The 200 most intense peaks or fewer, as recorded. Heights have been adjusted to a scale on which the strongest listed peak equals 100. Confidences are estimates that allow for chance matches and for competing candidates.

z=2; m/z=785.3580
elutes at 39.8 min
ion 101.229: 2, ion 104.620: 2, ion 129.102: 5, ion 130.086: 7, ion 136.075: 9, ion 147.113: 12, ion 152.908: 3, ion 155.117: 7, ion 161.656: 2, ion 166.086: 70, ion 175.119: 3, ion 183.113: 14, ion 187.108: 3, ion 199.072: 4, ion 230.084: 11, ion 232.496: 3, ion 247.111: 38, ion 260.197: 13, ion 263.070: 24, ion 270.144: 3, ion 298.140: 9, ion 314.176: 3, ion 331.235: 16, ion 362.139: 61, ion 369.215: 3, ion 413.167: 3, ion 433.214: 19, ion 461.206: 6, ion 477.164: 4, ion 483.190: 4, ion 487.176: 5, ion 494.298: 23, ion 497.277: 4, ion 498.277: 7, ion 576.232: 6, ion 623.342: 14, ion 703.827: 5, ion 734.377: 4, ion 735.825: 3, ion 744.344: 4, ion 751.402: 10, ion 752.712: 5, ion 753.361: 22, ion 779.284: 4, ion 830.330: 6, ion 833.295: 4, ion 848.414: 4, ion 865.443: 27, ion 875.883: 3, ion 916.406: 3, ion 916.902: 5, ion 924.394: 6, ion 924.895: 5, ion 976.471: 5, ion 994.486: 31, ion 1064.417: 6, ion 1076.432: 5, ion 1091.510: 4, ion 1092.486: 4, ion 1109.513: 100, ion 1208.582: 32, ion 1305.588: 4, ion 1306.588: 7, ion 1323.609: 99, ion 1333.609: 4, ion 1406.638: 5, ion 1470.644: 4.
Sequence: VM[Oxidation]DVDENQEYALK [99%]
Mass error: -0.9 ppm; Explained intensity: 78%; Protein match: non-specific serine/threonine protein kinase (ROP24, S8F7P3); Protein's organism: Toxoplasma gondii
Labelled peaks:
129.102	y_1-H2O
130.086	y_1-NH3
136.075	imm(Y)
147.113	y_1
183.113	b_2-CH4SO
247.111	b_2
260.197	y_2
263.070	internal M[Oxidation]D
298.140	b_3-CH4SO
331.235	y_3
362.139	b_3
433.214	a_4
461.206	b_4
477.164	internal M[Oxidation]DVD
487.176	internal DENQ
494.298	y_4
576.232	b_5
623.342	y_5
703.827	y_12-CH4SO++
734.377	y_6-NH3
735.825	y_12++
751.402	y_6
753.361	prec-CH4SO++
848.414	y_7-NH3
865.443	y_7
976.471	y_8-H2O
994.486	y_8
1076.432	b_9
1091.510	y_9-H2O
1092.486	y_9-NH3
1109.513	y_9
1208.582	y_10
1305.588	y_11-H2O
1306.588	y_11-NH3
1323.609	y_11
1406.638	y_12-CH4SO
1470.644	y_12

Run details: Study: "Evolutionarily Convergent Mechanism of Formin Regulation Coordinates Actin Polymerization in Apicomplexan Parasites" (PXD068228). The specimen is from Toxoplasma gondii ME49. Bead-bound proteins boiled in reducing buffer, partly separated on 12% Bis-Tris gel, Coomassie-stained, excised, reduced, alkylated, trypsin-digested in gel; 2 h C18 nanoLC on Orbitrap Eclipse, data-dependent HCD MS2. Recorded for this sample: strain: ME49; extract: in-gel tryptic digest. Protein cleavage by trypsin. MS instrument: Orbitrap Eclipse.